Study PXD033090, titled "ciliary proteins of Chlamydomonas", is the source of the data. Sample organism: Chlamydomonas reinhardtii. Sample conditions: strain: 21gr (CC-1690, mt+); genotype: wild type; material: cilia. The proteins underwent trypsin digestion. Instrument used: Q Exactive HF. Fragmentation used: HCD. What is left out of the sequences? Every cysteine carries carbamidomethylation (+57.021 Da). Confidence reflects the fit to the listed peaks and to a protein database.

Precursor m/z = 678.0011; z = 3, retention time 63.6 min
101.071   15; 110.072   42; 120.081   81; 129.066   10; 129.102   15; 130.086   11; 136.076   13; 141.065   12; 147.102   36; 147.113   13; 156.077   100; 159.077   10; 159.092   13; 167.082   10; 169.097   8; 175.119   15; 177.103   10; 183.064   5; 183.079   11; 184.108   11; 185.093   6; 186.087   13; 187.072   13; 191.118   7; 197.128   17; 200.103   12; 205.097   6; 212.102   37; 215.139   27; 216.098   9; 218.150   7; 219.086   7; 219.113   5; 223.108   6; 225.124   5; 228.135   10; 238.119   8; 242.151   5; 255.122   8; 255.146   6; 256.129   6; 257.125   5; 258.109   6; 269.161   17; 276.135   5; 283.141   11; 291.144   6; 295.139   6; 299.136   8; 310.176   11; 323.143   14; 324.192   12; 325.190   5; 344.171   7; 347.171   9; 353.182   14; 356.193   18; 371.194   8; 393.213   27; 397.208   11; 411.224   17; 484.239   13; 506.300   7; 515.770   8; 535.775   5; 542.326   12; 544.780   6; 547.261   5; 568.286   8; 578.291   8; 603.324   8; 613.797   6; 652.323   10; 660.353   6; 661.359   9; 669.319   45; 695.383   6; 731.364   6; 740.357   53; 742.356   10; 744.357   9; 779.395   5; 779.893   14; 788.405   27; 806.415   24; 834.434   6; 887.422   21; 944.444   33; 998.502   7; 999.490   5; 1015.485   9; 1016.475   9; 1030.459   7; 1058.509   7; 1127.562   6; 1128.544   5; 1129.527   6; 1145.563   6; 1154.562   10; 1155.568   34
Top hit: EIQLHGQPNAGFAGQSSYK
Certainty: firm, 99%
Modifications: none | Theoretical neutral mass: 2030.9810 Da | Intensity explained: 42% | Bonds covered: 12 of 18 | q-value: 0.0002 | Source protein: Uncharacterized protein (CHLRE_14g613550v5, A0A2K3CXE3) | Position in protein: 18-36 | Protein's organism: Chlamydomonas reinhardtii | Residues whose order the peaks leave open: E1-Q3, L4-Q7, G14-Q15
Assignments:
* 101.071 = immonium Q
* 110.072 = immonium H
* 120.081 = immonium F
* 129.102 = y1-18
* 130.086 = y1-17
* 136.076 = immonium Y
* 147.113 = y1
* 215.139 = a2
* 225.124 = b2-18
* 257.125 = int AGQ
* 276.135 = int AGF
* 283.141 = int GQP
* 310.176 = y2
* 347.171 = int AGFA
* 353.182 = b3-18
* 371.194 = b3
* 397.208 = y3
* 484.239 = y4
* 535.775 = b10-18^2
* 544.780 = b10^2
* 603.324 = b5-18
* 613.797 = y12^2
* 660.353 = b6-18
* 669.319 = y6
* 740.357 = y7
* 788.405 = b7-18
* 806.415 = b7
* 887.422 = y8
* 944.444 = y9
* 1015.485 = y10
* 1127.562 = b11-18
* 1128.544 = b11-17
* 1129.527 = y11
* 1145.563 = b11